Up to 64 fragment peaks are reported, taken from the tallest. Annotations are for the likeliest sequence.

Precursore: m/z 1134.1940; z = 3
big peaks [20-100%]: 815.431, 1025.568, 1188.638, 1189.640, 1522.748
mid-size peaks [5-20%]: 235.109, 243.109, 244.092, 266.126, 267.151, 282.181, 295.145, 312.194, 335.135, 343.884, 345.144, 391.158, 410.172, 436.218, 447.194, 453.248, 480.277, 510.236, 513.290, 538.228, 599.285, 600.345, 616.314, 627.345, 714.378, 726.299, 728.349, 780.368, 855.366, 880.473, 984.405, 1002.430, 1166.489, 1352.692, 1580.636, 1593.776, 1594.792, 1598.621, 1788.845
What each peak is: y(4) 480.277, y(5) +F 627.345, y(6) +S 714.378, y(7) +T 815.431, y(9) +PI 1025.568, y(9)++ 513.290, y(10) +Y 1188.638, y(13) +GNY 1522.748, y(14) +A 1593.776, b(2) +FF 295.145, b(3) +D 410.172, b(5) +GA 538.228, b(7) +TS 726.299, b(9) +FE 1002.430, b(8)-H2O 855.366, b(9)-H2O 984.405, a(2) 267.151, a(5) 510.236, internal SF 235.109, internal AGN 243.109, internal DGA 244.092, internal PIA 282.181, internal PIT 312.194, internal GNY 335.135, internal FDGA 391.158, internal PIAGN 453.248, y(10) 13C 1189.640, y(14) 13C 1594.792
Likeliest peptide: FFDGATSFEYSDTEPIAGNYYPITSFGYIK
Match probability: 90%
Runners-up: none
Calculated mass: 3399.5500 Da
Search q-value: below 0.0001
Neutral mass: 3399.560 Da

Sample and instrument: Proteolysis: trypsin. Which fragmentation method? HCD.